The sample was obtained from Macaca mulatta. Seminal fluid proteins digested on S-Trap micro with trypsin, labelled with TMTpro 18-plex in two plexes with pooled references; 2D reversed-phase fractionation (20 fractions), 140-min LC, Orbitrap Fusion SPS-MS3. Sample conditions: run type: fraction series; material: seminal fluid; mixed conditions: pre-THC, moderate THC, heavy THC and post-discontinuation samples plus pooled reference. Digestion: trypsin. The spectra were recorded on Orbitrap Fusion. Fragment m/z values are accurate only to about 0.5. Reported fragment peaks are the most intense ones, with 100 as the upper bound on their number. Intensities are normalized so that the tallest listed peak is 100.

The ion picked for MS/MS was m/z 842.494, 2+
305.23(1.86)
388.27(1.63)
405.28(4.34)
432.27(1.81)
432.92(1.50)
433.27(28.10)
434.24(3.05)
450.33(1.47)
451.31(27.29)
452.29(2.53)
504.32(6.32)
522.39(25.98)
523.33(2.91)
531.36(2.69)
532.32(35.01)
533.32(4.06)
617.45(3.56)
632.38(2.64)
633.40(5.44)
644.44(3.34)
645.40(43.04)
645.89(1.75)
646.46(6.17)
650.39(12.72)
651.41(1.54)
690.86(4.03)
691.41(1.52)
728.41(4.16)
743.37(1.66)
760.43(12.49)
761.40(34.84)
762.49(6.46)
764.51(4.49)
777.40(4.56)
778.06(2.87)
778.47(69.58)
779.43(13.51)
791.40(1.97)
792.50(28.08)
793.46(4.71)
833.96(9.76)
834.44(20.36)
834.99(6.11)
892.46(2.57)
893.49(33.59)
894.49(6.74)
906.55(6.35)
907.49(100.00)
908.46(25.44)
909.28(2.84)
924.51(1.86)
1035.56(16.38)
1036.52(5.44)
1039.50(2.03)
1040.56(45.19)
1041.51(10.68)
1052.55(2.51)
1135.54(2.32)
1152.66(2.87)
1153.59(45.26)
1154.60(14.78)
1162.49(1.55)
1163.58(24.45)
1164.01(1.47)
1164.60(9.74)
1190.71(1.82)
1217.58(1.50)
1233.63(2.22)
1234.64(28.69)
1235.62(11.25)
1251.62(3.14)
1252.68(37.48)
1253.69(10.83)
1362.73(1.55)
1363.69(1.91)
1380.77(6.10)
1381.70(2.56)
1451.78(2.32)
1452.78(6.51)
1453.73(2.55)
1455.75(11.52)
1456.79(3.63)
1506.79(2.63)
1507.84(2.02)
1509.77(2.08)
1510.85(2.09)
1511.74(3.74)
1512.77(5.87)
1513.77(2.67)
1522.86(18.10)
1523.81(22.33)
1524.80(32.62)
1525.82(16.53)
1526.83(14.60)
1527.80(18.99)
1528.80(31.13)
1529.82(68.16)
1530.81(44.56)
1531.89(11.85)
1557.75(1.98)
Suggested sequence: none found